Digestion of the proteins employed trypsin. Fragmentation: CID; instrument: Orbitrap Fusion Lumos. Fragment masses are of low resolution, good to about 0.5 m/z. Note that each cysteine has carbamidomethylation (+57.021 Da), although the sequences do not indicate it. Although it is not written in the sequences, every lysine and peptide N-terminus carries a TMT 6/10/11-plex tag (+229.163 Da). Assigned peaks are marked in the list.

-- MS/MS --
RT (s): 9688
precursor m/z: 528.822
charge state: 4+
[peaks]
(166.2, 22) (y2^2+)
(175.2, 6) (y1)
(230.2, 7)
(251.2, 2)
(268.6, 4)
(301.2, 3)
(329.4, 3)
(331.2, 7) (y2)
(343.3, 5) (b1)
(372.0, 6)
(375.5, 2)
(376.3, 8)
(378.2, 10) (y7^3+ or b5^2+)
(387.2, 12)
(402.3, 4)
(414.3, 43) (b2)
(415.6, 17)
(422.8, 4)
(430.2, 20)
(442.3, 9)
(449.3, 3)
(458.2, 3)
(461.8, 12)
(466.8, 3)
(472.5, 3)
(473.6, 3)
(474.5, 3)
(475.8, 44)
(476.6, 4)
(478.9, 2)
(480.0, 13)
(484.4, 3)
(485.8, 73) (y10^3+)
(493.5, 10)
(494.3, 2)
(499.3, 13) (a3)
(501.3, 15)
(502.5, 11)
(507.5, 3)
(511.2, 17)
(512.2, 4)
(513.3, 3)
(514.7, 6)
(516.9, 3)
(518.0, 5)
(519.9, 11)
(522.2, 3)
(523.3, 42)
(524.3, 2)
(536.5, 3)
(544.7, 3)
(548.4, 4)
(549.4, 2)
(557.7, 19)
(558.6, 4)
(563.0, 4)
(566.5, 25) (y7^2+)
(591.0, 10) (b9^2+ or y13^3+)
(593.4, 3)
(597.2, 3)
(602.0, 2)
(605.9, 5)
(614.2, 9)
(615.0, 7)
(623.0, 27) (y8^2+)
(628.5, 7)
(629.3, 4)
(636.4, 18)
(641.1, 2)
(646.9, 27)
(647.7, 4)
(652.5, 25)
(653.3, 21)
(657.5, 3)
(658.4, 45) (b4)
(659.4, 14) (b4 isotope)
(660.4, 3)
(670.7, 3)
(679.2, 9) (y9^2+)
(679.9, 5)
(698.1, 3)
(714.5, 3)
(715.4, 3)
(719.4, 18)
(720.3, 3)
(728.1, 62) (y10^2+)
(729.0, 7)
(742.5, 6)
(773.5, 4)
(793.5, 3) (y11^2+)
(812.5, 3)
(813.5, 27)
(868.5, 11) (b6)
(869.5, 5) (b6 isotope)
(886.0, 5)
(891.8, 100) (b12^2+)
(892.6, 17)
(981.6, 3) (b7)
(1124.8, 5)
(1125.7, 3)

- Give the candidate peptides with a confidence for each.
  IALMPLLQAEKDRR (99%)

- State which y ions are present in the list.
  y1, y2, y7, y8, y9, y10 and y11.

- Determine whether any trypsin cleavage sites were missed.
  Missed after K11 and R13; count 2.

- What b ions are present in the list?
  b1, b2, b4, b6, b7 and b12.